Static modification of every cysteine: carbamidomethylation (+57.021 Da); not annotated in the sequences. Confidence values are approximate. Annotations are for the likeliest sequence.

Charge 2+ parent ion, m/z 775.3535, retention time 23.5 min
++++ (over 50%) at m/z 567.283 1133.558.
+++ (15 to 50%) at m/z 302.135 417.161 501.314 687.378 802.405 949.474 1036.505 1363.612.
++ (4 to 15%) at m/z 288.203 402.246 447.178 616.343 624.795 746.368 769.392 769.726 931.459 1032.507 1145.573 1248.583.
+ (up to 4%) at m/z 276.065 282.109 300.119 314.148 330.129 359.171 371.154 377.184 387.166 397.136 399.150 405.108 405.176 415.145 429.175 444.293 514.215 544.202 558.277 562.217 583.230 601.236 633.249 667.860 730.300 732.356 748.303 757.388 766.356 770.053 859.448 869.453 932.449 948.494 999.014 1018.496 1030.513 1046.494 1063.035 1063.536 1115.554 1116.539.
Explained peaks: y2 = 288.203, y3 = 402.246, y4 = 501.314, y5 = 616.343, y6 = 687.378, y7 = 802.405, y8 = 949.474, y9 = 1036.505, y10 = 1133.558, y10^2 = 567.283, y11 = 1248.583, y11^2 = 624.795, y12 = 1363.612, b3 = 302.135, b4 = 417.161, b5 = 514.215, y8-18 = 931.459, y8-17 = 932.449, y9-18 = 1018.496, y10-18 = 1115.554, y10-17 = 1116.539, y10-18^2 = 558.277, b4-18 = 399.150, b6-18 = 583.230, b7-18 = 730.300, precursor-18^2 = 766.356, int. DPS-18 = 282.109, int. DPS = 300.119, int. VDD = 330.129, int. DDPS = 415.145, int. PSFDAD = 633.249
What it could be:
- SVDDPSFDADVNIR [90%]
Modifications: none
Formula: C65H100N18O26
Calculated monoisotopic mass: 1548.7056 Da
Error: -8.5 ppm
Bond coverage: 11 of 13
Organism: Myxococcus xanthus
Observed mass: 1548.692 Da
Order taken from the database: S1-V2, I13-R14

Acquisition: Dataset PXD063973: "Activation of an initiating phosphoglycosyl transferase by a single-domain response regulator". The sample was prepared from Myxococcus xanthus DK 1622. The sample: strain: DK1622 background; material: cells. Digestion: trypsin. Instrument: Orbitrap Exploris 480, HCD.